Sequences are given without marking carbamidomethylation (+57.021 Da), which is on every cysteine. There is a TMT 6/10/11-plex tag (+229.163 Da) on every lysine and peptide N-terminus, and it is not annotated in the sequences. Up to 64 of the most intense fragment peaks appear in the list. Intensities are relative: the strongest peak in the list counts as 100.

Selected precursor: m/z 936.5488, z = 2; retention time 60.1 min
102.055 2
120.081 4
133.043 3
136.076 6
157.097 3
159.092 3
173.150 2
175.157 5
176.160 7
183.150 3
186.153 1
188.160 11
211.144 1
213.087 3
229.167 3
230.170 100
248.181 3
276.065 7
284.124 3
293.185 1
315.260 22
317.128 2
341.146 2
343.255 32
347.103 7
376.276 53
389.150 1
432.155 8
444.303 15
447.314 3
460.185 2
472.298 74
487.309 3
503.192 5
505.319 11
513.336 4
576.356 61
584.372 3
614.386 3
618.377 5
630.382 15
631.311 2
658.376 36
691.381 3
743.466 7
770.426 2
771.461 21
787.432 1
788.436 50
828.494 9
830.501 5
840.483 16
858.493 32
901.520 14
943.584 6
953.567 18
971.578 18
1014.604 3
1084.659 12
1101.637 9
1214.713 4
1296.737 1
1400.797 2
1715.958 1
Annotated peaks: y1 +K (376.276) | y2 +E (505.319) | y3 +A (576.356) | y4 +D (691.381) | y5 +P (788.436) | y6 +L (901.520) | y7 +L (1014.604) | y8 +S (1101.637) | y9 +L (1214.713) | y10 +W (1400.797) | b1 +L (343.255) | b2 +E (472.298) | b3 +W (658.376) | b4 +L (771.461) | b5 +S (858.493) | b6 +L (971.578) | b7 +L (1084.659) | b9 +PD (1296.737) | y2-H2O (487.309) | y5-H2O (770.426) | b5-H2O (840.483) | b6-H2O (953.567) | a1 (315.260) | a2 (444.303) | a3 (630.382) | a4 (743.466) | a5 (830.501) | a6 (943.584) | internal LP-CO (183.150) | internal LP (211.144) | internal PD (213.087) | internal PDA (284.124) | immonium E (102.055) | immonium W (159.092) | tag ion (230.170)
Match: LEWLSLLPDAEK
Estimated probability: 99%
Mods: only the fixed ones
Molecular formula: C82[13C]8H144N16[15N]2O24
Error: +1.1 ppm
Bonds covered: 11 of 11
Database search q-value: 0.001
Species: Mus musculus

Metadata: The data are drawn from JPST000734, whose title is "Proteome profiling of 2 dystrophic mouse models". The biological material was derived from Mus musculus. The peptides result from digestion with trypsin. Note that the data were acquired on Q Exactive with HCD fragmentation.